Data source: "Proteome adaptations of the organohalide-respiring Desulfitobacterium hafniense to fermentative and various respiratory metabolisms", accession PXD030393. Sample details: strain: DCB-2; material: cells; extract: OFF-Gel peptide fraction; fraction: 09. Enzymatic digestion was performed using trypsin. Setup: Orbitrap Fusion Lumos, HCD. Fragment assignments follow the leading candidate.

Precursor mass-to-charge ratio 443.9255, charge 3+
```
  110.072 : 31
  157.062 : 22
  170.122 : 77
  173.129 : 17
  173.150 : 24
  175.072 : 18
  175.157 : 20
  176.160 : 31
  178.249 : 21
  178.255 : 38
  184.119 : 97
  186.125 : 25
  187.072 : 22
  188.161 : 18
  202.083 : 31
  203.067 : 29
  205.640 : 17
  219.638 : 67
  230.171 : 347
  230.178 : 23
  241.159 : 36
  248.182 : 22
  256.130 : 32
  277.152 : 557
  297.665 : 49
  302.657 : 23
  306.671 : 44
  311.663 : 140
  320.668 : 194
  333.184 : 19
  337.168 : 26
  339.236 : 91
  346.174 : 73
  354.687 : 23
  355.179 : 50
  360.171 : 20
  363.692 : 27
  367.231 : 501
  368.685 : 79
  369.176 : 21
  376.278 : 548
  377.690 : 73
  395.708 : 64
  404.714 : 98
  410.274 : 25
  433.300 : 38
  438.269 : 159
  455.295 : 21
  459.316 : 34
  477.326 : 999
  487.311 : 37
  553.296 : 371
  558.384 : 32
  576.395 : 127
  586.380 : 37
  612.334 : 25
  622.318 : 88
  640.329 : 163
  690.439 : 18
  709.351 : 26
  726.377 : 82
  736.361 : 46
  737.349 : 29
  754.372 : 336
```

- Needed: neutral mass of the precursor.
  The neutral mass is 1328.755 Da, from (m/z − 1.00728) × 3.

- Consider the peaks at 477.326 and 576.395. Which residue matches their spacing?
  The residue matching the gap of 99.069 is valine (V), residue mass 99.068.

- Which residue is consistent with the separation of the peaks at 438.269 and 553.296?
  The step is 115.027; aspartate (D) has residue mass 115.027 and matches it.

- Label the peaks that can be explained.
  y2 = 477.33, b3++ = 277.15, y1 = 376.28, b1 = 367.23, b3 = 553.30, whole tag = 230.17, b5 = 754.37, b4++ = 320.67, b4 = 640.33, b2 = 438.27, b4-H2O++ = 311.66, y3 = 576.40, b1++ = 184.12, a1 = 339.24, b4-H2O = 622.32, a5 = 726.38, b5-H2O++ = 368.69, b5++ = 377.69, b2++ = 219.64, b5-H2O = 736.36, y2-H2O = 459.32, y3-H2O = 558.38, Imm-H = 110.07, internal-SN = 202.08, internal-DS = 203.07, b5-NH3 = 737.35, a2 = 410.27, a4 = 612.33, internal-AD = 187.07, b5-NH3++ = 369.18, internal-DS-CO = 175.07, y4 = 690.44

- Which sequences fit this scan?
  (+229.16)-HADSNVTK(+229.16)
Estimated confidence: confident, 99%